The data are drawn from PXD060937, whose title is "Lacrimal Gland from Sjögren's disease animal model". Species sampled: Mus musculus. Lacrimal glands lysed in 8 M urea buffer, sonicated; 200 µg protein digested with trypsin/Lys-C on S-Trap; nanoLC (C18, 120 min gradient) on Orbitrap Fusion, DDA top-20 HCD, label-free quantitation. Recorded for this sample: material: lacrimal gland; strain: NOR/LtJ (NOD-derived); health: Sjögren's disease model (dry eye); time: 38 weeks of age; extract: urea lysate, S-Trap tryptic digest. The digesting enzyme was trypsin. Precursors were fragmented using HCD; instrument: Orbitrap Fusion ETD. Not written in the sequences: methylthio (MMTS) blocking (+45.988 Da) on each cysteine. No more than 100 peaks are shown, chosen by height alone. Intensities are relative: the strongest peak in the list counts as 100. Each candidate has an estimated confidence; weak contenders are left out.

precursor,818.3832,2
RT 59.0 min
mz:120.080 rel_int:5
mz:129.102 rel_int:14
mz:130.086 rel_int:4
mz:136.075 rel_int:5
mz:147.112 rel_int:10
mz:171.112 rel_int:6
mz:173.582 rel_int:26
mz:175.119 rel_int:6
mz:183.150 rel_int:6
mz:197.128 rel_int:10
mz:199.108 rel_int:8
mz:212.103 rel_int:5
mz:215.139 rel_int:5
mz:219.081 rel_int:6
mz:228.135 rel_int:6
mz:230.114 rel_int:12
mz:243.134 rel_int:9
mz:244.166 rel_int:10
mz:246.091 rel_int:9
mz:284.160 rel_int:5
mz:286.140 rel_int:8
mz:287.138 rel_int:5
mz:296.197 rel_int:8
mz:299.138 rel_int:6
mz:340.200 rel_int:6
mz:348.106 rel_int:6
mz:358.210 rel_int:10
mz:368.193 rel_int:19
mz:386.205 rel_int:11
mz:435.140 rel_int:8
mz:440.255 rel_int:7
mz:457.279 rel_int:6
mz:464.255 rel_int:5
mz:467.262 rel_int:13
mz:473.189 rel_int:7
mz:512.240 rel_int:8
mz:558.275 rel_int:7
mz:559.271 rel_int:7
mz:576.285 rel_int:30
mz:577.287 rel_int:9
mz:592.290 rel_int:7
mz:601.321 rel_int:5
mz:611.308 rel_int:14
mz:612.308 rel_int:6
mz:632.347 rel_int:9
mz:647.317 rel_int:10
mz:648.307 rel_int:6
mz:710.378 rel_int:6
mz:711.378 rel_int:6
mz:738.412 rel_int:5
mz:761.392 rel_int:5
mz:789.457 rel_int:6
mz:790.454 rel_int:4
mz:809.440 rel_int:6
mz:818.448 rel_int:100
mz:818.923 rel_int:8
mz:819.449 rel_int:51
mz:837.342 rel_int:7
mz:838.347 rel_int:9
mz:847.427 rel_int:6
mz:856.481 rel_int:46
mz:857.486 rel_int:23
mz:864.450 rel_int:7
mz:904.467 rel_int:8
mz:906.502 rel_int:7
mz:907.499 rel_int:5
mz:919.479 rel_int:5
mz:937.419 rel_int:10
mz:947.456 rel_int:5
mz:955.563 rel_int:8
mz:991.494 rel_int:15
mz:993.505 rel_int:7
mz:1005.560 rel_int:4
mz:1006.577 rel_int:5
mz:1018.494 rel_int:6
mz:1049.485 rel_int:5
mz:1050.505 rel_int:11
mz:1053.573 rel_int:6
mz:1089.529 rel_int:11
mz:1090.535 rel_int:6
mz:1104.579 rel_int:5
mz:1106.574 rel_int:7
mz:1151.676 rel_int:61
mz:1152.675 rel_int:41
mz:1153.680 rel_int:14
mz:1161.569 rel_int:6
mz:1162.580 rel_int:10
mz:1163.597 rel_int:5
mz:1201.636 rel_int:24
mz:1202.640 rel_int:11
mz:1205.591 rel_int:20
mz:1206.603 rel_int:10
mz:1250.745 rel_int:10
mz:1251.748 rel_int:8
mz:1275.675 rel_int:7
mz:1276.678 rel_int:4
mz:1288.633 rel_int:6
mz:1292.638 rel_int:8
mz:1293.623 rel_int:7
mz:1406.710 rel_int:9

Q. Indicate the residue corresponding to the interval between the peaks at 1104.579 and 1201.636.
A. Gap of 97.057 observed, consistent with residue mass 97.053 for proline (P).

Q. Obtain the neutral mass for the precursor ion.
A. 1634.752 Da. Working: subtract the proton mass 1.00728 from the m/z, then multiply by 2.

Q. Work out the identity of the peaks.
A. 147.11: y1+; 576.29: y5+; 647.32: y6+; 847.43: y8+; 904.47: y9+; 991.49: y10+; 1104.58: y11+; 1201.64: y12+; 601.32: y12++; 1288.63: y13+; 199.11: b2+; 348.11: b3+; 435.14: b4+; 129.10: y1-H2O+; 130.09: y1-NH3+; 558.28: y5-H2O+; 171.11: a2+; 577.29: y5+ iso1; 1202.64: y12+ iso1

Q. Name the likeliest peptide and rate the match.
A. TPCSPLSGSLAPSNMK
Assignment confidence: 99%
Likely interfering peptide: GTAGVVPVVPGEVEVVK/2 at m/z 818.47, with 230.11: b3+; 287.14: b4+; 386.21: b5+; 856.48: y8+; 1151.68: y11+; 1250.75: y12+